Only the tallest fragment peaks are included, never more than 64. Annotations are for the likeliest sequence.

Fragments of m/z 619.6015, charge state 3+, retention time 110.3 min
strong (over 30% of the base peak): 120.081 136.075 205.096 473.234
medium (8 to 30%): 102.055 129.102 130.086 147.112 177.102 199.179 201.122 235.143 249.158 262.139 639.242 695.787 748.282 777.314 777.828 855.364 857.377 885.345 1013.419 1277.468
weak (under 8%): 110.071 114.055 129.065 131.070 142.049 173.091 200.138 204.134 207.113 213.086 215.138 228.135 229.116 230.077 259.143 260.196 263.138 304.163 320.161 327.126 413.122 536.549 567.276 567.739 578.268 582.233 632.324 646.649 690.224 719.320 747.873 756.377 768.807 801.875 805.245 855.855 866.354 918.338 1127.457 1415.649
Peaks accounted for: 147.11 (y1 +K); 262.14 (y2 +D); 473.23 (y4 +PN); 748.28 (y6 +C(cam)D); 885.35 (y7 +H); 1277.47 (y10 +DNY); 639.24 (y10(2+)); 695.79 (y11(2+) +I); 777.31 (y12(2+) +Y); 855.36 (y14(2+) +GV); 205.10 (b2 +FG); 304.16 (b3 +V); 855.86 (b14(2+)); 129.10 (y1-H2O); 130.09 (y1-NH3); 768.81 (y12-NH3(2+)); 177.10 (a2); 201.12 (internal ID-CO); 213.09 (internal DP); 229.12 (internal ID); 230.08 (internal DN); 235.14 (internal VY-CO); 263.14 (internal VY); 320.16 (internal GVY); 327.13 (internal DPN); 413.12 (internal HC(cam)D); 110.07 (imm. H); 120.08 (imm. F); 136.08 (imm. Y)
ID: FGVYIDNYHC(cam)DPNDK
Estimated probability: 0.99
Not ruled out: -
Formula: C82H113N21O27S
Calculated monoisotopic mass: 1855.7835 Da
Precursor mass error: -0.5 ppm
Intensity explained: 72%
Protein's organism: Homo sapiens
Stretches of unproven order: D6-Y8, C10-D11, P12-N13

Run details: organism=Homo sapiens. Experimental condition: material: colorectal tissue, microdissected cells (FFPE); clinical group: normal mucosa. Fragmentation method: HCD.